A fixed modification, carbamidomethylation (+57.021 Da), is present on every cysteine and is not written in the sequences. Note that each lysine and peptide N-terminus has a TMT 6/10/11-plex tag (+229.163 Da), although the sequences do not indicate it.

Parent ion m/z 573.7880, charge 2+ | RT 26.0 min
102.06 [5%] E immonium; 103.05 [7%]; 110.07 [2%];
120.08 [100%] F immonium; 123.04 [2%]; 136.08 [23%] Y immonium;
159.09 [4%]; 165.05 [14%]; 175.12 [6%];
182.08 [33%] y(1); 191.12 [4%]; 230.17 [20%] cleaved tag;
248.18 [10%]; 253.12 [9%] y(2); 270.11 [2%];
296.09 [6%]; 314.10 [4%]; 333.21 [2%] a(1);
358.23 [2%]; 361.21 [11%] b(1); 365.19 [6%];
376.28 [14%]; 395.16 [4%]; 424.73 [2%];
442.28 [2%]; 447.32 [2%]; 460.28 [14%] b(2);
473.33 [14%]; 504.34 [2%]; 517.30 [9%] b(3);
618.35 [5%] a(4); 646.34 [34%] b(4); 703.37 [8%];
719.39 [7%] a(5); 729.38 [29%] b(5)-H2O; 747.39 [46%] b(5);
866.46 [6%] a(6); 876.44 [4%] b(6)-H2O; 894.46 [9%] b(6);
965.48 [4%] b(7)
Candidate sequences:
- MVGETFAY	99%
Chemical formula: C50[13C]4H80N9[15N]O15S | Calculated monoisotopic mass: 1145.5630 Da | Share of listed intensity explained: 76% | Bond coverage: 7 of 7 | Measured neutral mass: 1145.561 Da | Stretches of unproven order: none

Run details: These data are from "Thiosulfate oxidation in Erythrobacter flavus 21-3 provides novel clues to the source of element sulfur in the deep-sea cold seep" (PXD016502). Organism: Qipengyuania flava. The study asks how the cold-seep bacterium Erythrobacter flavus 21-3, which lacks the Sox complex, oxidises thiosulfate and makes zero-valent sulfur. TMT proteomics compared cells grown in 2216E medium with or without 40 mM thiosulfate, harvested at 18 h and 36 h, in three biological replicates. Candidate genes were then tested with knockout mutants. Sample details: strain: 21-3; genome: CP032228; material: cells; genotype: wild type; medium: 2216E marine broth in artificial seawater. enzyme=trypsin. Acquired on Q Exactive Plus with HCD.